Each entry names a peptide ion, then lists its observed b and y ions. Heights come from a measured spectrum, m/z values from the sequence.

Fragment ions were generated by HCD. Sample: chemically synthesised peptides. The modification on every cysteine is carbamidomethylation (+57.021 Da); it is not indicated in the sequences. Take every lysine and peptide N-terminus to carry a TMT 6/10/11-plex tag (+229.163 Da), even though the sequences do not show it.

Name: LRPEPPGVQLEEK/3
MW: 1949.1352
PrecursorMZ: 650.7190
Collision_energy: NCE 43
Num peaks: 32
250.18 130 b2++
253.16 50 y2++
298.71 110 b3++
343.25 250 b1+
363.23 789 b4++
376.28 999 y1+
411.76 679 b5++
460.28 280 b6++
488.79 799 b7++
499.36 270 b2+
505.32 789 y2+
538.33 310 b8++
564.83 30 y8++
596.41 50 b3+
602.36 460 b9++
613.35 90 y9++
634.36 769 y3+
658.90 40 b10++
723.42 50 b11++
725.45 470 b4+
747.45 450 y4+
787.94 20 b12++
822.50 40 b5+
875.50 130 y5+
919.56 20 b6+
974.57 20 y6+
976.58 320 b7+
1031.59 50 y7+
1075.65 140 b8+
1128.65 50 y8+
1203.70 50 b9+
1225.70 50 y9+

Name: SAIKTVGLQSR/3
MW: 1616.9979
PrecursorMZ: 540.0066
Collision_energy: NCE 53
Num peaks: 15
175.12 779 y1+
262.15 220 y2+
317.20 709 b1+
388.24 999 b2+
390.21 100 y3+
429.79 430 b4++
480.32 370 b5++
501.32 430 b3+
503.29 40 y4+
529.85 150 b6++
558.36 240 b7++
559.35 30 y8++
560.32 220 y5+
659.38 130 y6+
760.43 120 y7+

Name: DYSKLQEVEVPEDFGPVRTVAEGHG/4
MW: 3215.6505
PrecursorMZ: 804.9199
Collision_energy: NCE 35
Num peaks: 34
213.10 350 y2+
270.12 150 y3+
345.20 180 b1+
399.16 40 y4+
470.20 60 y5+
476.78 170 b4++
508.26 40 b2+
511.77 40 y10++
533.32 150 b5++
540.28 20 y11++
569.27 10 y6+
597.35 240 b6++
613.82 190 y12++
661.87 559 b7++
670.32 20 y7+
671.33 30 y13++
711.41 320 b8++
775.93 999 b9++
784.38 100 y15++
825.46 490 b10++
833.91 20 y16++
849.79 30 b18+++
916.49 40 b20+++
938.51 20 b12++
940.17 30 b21+++
983.19 130 b22+++
996.02 140 b13++
1002.19 230 b23+++
1022.54 20 y10+
1079.56 40 y11+
1098.07 30 b15++
1226.63 50 y12+
1550.85 30 b9+
1567.75 90 y15+

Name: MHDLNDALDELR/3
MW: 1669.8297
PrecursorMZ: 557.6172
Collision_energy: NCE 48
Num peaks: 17
175.12 494 y1+
249.64 893 b2++
288.20 517 y2+
307.15 999 b3++
361.21 987 b1+
363.69 59 b4++
417.25 270 y3+
420.72 47 b5++
478.23 47 b6++
498.27 247 b2+
532.27 118 y4+
613.30 376 b3+
645.36 71 y5+
716.39 94 y6+
726.38 24 b4+
831.42 24 y7+
945.46 24 y8+

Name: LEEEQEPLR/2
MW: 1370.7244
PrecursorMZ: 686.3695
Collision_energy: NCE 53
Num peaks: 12
175.12 999 y1+
288.20 60 y2+
343.25 430 b1+
385.26 360 y3+
472.30 470 b2+
514.30 20 y4+
601.34 420 b3+
642.36 30 y5+
730.38 190 b4+
771.40 20 y6+
858.44 40 b5+
900.44 10 y7+

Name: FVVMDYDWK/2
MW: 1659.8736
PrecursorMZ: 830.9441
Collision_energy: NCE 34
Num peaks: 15
376.28 230 y1+
377.24 490 b1+
476.31 480 b2+
562.36 999 y2+
575.38 360 b3+
677.38 90 y3+
706.42 130 b4+
821.44 410 b5+
840.45 300 y4+
955.47 100 y5+
984.51 40 b6+
1086.51 140 y6+
1099.53 340 b7+
1185.58 140 y7+
1284.65 90 y8+

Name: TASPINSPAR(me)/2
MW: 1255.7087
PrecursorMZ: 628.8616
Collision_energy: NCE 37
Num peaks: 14
189.13 999 y1+
331.22 739 b1+
357.22 100 y3+
402.26 539 b2+
444.26 80 y4+
489.29 909 b3+
558.30 80 y5+
699.42 310 b5+
768.44 310 y7+
813.47 230 b6+
855.47 180 y8+
900.50 190 b7+
926.51 170 y9+
1068.59 80 b9+

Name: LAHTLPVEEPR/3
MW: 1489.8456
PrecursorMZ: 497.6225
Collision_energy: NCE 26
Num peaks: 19
272.17 160 y2+
276.18 150 b3++
326.70 559 b4++
363.69 480 y6++
383.24 160 b5++
401.21 30 y3+
414.29 50 b2+
420.23 40 y7++
431.77 10 b6++
530.26 110 y4+
545.83 20 b8++
551.35 90 b3+
610.35 30 b9++
629.33 80 y5+
652.40 110 b4+
726.38 999 y6+
765.48 170 b5+
839.46 60 y7+
940.51 20 y8+

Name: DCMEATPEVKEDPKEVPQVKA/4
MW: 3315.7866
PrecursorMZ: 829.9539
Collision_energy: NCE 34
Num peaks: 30
345.20 110 b1+
386.25 40 y5++
447.31 90 y2+
505.23 50 b2+
546.38 60 y3+
636.27 40 b3+
674.44 20 y4+
678.93 20 y8++
685.75 10 y12+++
718.77 50 y13+++
727.46 999 y9++
765.31 110 b4+
771.49 350 y5+
784.97 30 y10++
794.14 50 y15+++
810.41 40 b10++
816.42 180 b15+++
836.35 100 b5+
849.44 130 b16+++
851.50 20 y17+++
870.56 40 y6+
874.93 30 b11++
924.48 30 b18+++
932.45 549 b12++
937.40 100 b6+
957.50 10 b19+++
999.60 20 y7+
1159.60 10 b14++
1190.71 20 y15++
1453.91 20 y9+